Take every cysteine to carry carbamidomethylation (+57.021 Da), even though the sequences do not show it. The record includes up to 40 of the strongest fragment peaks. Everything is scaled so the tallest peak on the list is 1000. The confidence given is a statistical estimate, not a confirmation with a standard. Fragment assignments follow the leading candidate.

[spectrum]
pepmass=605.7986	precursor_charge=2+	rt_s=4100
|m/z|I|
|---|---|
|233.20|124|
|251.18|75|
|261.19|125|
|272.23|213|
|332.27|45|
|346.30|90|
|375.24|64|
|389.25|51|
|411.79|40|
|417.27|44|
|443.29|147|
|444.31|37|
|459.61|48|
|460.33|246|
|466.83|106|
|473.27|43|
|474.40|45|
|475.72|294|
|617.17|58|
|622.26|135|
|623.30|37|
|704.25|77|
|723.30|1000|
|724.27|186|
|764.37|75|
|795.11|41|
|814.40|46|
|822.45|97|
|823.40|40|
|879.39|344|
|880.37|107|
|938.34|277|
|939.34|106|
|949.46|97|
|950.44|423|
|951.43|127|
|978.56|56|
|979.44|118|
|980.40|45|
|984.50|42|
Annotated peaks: 622.26 [y_5] | 723.30 [y_6 +T] | 822.45 [y_7 +V] | 411.79 [y_7^2+] | 879.39 [y_8 +G] | 950.44 [y_9 +A] | 475.72 [y_9^2+] | 261.19 [b_2 +FL] | 332.27 [b_3 +A] | 389.25 [b_4 +G] | 704.25 [b_7 +VTD] | 375.24 [y_3-18] | 466.83 [y_9-18^2+] | 233.20 [a_2] | 460.33 [a_5] | 623.30 [y_5 M+1] | 724.27 [y_6 M+1] | 823.40 [y_7 M+1] | 880.37 [y_8 M+1] | 951.43 [y_9 M+1]
What it could be:
1) FLAGVTDNM(+15.99)AR	firm, 99%
PTMs: oxidation on M9
Elemental formula: C51H83N15O17S
Monoisotopic mass: 1209.5812 Da
Precursor mass error: +1.2 ppm
Explained intensity: 68%
From protein: Phosphoribosylformylglycinamidine synthase subunit PurL (purL, Q6MIZ0)
Protein positions: 86-96
Measured neutral mass: 1209.583 Da

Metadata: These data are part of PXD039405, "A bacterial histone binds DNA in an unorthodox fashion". Sample conditions: organism: Bdellovibrio bacteriovorus; material: cells; extract: sucrose gradient top fraction (soluble cytosolic proteins); method: LTQ Orbitrap Velos, CID, 120 min stepped gradient. Proteins were proteolysed with trypsin. Precursors were fragmented using CID. The fragment scans are low resolution (about ±0.5 m/z).